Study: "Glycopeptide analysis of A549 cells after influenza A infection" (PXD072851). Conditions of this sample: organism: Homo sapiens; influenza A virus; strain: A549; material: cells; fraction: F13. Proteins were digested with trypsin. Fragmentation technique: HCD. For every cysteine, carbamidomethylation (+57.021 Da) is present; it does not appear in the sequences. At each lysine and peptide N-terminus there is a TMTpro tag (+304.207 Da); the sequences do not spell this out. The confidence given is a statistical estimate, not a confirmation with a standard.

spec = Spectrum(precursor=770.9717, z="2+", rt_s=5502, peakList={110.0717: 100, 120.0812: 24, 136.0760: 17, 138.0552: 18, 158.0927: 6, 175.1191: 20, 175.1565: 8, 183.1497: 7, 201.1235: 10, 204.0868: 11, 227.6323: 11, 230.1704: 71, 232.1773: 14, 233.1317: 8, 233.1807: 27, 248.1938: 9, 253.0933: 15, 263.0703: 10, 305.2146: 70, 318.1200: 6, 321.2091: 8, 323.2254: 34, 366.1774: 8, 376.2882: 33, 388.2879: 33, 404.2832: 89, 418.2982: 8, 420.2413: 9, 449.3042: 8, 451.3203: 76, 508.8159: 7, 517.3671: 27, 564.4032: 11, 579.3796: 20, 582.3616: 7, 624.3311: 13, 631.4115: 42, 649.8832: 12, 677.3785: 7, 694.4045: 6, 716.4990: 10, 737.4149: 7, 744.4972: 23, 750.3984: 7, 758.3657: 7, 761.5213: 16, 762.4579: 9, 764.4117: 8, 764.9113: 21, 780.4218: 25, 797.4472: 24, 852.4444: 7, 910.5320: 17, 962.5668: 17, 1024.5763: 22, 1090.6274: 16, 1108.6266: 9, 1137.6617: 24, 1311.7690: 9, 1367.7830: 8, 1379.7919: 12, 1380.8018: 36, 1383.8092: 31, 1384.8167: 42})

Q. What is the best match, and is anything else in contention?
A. VLNLW(diox)QK 90%

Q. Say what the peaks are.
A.
y(1)	451.3203
y(2)	579.3796
y(3)	797.4472
y(4)	910.5320
y(5)	1024.5763
y(6)	1137.6617
b(1)	404.2832
b(2)	517.3671
b(3)	631.4115
b(4)	744.4972
b(5)	962.5668
b(6)	1090.6274
y(3)-NH3	780.4218
a(1)	376.2882
a(4)	716.4990
prec-NH3²⁺	762.4579
intact tag	305.2146

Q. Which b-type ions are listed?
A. b1, b2, b3, b4, b5 and b6.